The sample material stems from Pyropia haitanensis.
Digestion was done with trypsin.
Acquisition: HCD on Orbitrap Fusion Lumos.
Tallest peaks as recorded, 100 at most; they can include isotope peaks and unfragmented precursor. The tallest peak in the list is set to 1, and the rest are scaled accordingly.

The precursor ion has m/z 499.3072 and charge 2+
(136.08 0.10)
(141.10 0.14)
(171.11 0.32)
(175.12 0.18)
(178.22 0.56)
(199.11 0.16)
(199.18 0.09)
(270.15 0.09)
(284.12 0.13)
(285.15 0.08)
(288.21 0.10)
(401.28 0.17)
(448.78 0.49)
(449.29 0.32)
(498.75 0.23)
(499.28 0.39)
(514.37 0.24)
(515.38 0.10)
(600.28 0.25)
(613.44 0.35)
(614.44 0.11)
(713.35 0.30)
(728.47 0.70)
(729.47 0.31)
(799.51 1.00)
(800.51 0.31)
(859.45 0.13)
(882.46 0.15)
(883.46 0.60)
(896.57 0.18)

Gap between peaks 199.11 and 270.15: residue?
Observed 71.04, residue mass 71.04, matched to alanine (A).

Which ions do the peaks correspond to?
m/z 175.12: y1+
m/z 401.28: y3+
m/z 514.37: y4+
m/z 613.44: y5+
m/z 728.47: y6+
m/z 799.51: y7+
m/z 896.57: y8+
m/z 448.78: y8++
m/z 199.11: b2+
m/z 270.15: b3+
m/z 171.11: a2+
m/z 284.12: internal-PAD
m/z 449.29: y8++ M+1
m/z 729.47: y6+ M+1
m/z 800.51: y7+ M+1

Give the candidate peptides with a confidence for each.
1. TPADVLLLR - almost certain, 99%

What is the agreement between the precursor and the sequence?
Calc. m/z 499.3057, error +3.1 ppm.

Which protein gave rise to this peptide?
Uncharacterized protein (I4F81_008000, A0ACC3C5T9, Pyropia yezoensis), residues 712 to 720.

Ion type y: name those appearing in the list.
y1, y3, y4, y5, y6, y7 and y8.

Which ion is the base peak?
The peak at m/z 799.51 belongs to y7+, i.e. the last 7 residues (ADVLLLR), charge 1+.